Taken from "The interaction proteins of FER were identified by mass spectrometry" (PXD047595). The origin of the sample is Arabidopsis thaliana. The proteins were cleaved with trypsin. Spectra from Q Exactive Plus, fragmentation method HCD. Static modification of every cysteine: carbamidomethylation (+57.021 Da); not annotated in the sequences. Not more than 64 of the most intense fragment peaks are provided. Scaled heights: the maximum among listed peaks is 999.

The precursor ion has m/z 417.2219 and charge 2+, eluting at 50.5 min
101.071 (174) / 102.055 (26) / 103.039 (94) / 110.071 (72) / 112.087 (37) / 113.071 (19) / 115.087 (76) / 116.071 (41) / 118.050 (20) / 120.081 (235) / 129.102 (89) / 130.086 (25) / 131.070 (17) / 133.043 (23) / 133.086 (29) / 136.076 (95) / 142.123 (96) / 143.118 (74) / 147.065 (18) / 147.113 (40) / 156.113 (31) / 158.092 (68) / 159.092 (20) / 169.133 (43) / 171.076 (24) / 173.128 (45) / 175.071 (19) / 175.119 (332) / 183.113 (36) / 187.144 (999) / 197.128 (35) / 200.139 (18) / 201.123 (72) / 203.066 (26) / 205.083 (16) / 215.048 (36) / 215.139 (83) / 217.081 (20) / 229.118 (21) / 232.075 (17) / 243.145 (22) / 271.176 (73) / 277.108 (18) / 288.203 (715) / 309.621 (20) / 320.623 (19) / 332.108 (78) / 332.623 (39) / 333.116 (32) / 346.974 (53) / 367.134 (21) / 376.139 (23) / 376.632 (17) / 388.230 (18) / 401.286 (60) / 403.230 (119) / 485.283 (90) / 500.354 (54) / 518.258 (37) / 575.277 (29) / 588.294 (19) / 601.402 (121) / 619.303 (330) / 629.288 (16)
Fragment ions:
175.119  y1 +R
288.203  y2 +L
403.230  y3 +D
518.258  y4 +D
619.303  y5 +T
215.139  b2 +TI
158.092  y1-NH3
271.176  y2-NH3
197.128  b2-H2O
187.144  a2
201.123  internal DL-CO
217.081  internal TD
229.118  internal DL
332.108  internal TDD
112.087  immonium R-NH3
Top candidate: TITDDLR
P(correct): 0.98
Other candidates: nothing close
Modifications: none; Bond coverage: 5 of 6; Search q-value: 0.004; Precursor neutral mass: 832.429 Da; Cleavage: one end was not made by the enzyme